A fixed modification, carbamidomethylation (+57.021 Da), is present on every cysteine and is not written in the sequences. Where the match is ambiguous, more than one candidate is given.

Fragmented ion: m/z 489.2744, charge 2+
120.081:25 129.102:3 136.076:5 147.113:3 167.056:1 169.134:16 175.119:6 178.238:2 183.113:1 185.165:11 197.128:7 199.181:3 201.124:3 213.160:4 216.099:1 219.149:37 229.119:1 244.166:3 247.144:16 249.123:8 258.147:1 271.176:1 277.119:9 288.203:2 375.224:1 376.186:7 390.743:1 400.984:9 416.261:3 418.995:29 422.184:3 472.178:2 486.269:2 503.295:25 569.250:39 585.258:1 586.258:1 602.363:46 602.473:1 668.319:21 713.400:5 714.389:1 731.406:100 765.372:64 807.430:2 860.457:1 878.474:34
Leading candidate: VFEVSQLR (confidence 99%)
Mods: none
Molecular formula: C44H72N12O13
Matched intensity: 59%
Cleavages seen: 7 of 7
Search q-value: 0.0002
Peak labels: [(175.119, "y(1) +R"), (288.203, "y(2) +L"), (416.261, "y(3) +Q"), (503.295, "y(4) +S"), (602.363, "y(5) +V"), (731.406, "y(6) +E"), (878.474, "y(7) +F"), (247.144, "b(2) +VF"), (376.186, "b(3) +E"), (271.176, "y(2)-NH3"), (486.269, "y(4)-NH3"), (713.400, "y(6)-H2O"), (860.457, "y(7)-H2O"), (219.149, "a(2)"), (201.124, "internal-EV-CO"), (216.099, "internal-SQ"), (229.119, "internal-EV"), (249.123, "internal-FE-CO"), (277.119, "internal-FE"), (120.081, "immonium F")]

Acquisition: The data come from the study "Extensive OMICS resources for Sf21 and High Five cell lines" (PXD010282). The study covers Spodoptera frugiperda and Trichoplusia ni. Recorded for this sample: strain: High Five; material: cells; extract: tryptic peptides, high pH reversed-phase prefractionated; method: MaxQuant Andromeda peak list, HCD FTMS. The peptides result from digestion with trypsin. Note that fragments of known charge are reported as if singly charged.